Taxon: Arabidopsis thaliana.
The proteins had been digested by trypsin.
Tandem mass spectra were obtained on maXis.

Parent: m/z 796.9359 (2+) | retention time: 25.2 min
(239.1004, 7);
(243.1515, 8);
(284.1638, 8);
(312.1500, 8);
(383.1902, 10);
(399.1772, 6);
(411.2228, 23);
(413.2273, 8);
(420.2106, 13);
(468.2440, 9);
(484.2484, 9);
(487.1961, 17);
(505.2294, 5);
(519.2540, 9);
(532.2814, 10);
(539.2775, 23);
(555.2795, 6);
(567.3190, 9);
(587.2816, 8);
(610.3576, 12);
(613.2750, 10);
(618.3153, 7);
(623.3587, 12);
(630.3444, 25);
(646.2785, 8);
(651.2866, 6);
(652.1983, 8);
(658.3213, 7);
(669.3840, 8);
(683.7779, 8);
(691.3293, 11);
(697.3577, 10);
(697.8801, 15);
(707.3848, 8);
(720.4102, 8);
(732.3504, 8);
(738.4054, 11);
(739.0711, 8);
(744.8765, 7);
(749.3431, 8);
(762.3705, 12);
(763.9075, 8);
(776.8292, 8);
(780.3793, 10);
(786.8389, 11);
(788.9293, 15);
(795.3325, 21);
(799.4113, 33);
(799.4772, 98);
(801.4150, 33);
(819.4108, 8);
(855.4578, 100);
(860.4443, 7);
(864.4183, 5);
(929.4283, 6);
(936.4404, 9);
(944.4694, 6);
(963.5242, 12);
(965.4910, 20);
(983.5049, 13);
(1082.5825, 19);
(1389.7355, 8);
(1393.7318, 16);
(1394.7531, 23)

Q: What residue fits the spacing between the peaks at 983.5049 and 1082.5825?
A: It works out to 99.0776, which fits valine (V) (residue mass 99.0684).

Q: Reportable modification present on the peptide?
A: Yes, the peptide has deamidation on N13.

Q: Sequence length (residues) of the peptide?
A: The peptide has 15 residues.

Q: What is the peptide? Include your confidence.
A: AKPDVVQPQPLTN[Deamidated]GK
Confidence in the match: 95%
Close rivals: -

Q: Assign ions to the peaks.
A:
y4 420.2106
y6 630.3444
y8 855.4578
y9 983.5049
y10 1082.5825
y13 1393.7318
b6 610.3576
b7 738.4054
b9 963.5242
b13 1389.7355
y9-18 965.4910
b7-18 720.4102
int. PDVV 411.2228
int. PDVVQ 539.2775

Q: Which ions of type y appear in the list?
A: y4, y6, y8, y9, y10 and y13.

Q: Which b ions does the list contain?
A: b6, b7, b9 and b13.